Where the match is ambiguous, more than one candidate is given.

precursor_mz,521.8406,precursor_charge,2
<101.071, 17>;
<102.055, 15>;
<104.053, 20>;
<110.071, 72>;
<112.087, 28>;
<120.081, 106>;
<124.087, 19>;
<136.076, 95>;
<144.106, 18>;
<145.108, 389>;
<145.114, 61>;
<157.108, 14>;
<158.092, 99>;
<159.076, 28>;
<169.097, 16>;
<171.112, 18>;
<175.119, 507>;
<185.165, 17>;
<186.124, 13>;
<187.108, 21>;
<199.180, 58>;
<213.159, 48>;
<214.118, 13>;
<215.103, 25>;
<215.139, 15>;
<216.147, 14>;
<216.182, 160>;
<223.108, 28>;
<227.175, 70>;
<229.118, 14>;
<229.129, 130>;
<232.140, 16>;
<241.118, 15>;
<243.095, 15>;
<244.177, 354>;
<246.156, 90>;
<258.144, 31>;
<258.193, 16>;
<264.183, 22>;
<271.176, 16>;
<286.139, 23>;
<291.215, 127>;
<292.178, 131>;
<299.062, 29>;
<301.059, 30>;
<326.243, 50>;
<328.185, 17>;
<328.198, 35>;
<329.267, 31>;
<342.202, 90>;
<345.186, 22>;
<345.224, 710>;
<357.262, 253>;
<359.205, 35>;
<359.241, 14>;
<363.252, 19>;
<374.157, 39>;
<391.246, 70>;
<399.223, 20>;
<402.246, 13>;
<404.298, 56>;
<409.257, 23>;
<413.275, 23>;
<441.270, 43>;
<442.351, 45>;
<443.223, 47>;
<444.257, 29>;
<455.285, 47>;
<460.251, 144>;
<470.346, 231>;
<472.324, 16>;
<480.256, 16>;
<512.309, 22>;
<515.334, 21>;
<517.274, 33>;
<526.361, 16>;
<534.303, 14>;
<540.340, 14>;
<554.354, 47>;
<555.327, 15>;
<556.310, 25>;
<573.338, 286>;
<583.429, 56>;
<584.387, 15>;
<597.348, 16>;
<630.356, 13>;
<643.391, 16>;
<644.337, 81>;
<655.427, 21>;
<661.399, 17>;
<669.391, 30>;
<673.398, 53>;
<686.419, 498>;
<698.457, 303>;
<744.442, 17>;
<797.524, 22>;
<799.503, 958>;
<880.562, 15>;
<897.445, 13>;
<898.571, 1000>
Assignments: y1+ at 175.119 | y2+ at 246.156 | y3+ at 345.224 | y4+ at 460.251 | y5+ at 573.338 | y6+ at 686.419 | y7+ at 799.503 | b1+ at 244.177 | b2+ at 357.262 | b3+ at 470.346 | b4+ at 583.429 | b5+ at 698.457 | b6+ at 797.524 | y1-H2O+ at 157.108 | y1-NH3+ at 158.092 | y2-NH3+ at 229.129 | y3-NH3+ at 328.198 | y4-NH3+ at 443.223 | y5-H2O+ at 555.327 | y5-NH3+ at 556.310 | y6-NH3+ at 669.391 | y7-H2O++ at 391.246 | a1+ at 216.182 | a2+ at 329.267 | a3+ at 442.351 | int VA at 171.112 | int DV-CO at 187.108 | int IL-CO at 199.180 | int DV at 215.103 | int IL at 227.175 | int LD at 229.118 | int DVA at 286.139 | int LDV at 328.185 | int LLD at 342.202 | int LDVA at 399.223 | int LLDV at 441.270 | int ILLD at 455.285 | imm R-NH3 at 112.087 | intact tag at 145.108
Assignment: (itraq4)-VILLDVAR
Confidence: 99%
Not ruled out: none found
Modifications: an iTRAQ 4-plex tag on the N-terminus | Monoisotopic mass: 1041.6668 Da | Bonds covered: 7 of 7 | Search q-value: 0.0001 | Organism: Mus musculus

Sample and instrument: Origin (species): Mus musculus. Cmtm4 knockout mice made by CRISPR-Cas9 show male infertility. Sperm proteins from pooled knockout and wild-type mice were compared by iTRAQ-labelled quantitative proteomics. The sample: material: sperm; itraq mix: Cmtm4 knockout and wild type. Cleavage enzyme: trypsin. Spectra from Q Exactive.